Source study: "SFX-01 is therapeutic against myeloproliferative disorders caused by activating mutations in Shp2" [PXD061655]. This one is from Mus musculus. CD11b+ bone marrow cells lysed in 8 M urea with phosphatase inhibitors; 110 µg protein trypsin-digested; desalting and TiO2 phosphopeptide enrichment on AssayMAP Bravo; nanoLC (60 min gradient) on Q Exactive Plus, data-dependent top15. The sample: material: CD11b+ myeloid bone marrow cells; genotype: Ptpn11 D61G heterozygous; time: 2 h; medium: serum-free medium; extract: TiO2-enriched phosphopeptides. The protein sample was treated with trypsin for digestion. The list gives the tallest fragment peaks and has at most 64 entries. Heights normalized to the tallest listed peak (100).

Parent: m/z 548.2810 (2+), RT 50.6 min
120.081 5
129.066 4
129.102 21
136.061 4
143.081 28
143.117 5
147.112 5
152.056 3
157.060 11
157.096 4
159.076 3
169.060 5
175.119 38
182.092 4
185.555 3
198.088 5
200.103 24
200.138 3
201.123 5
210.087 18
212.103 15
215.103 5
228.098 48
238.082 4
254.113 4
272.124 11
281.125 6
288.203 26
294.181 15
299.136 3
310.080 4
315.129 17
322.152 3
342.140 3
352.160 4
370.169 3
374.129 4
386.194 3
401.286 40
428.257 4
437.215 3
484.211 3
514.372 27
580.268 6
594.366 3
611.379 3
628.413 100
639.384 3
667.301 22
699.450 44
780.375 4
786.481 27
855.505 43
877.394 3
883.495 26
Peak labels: 628.41 is y5; 699.45 is y6; 855.51 is y8-98; 401.29 is y3; 175.12 is y1; 143.08 is b2; 786.48 is y7; 514.37 is y4; 288.20 is y2; 212.10 is b3-98; 428.26 is y8-98^2; 310.08 is b3; 370.17 is b5-98; 484.21 is b6-98; 299.14 is b4-98; 159.08 is int. SA
Peptide: AAS(ph)SANLLLR (confidence 99%)
Mods: phosphorylation on S3
Elemental formula: C43H79N14O17P
Intensity explained: 55%
Backbone bonds with an ion: 8 of 9
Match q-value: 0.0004
Taxon: Mus musculus
Observed mass: 1094.547 Da
Stretches of unproven order: none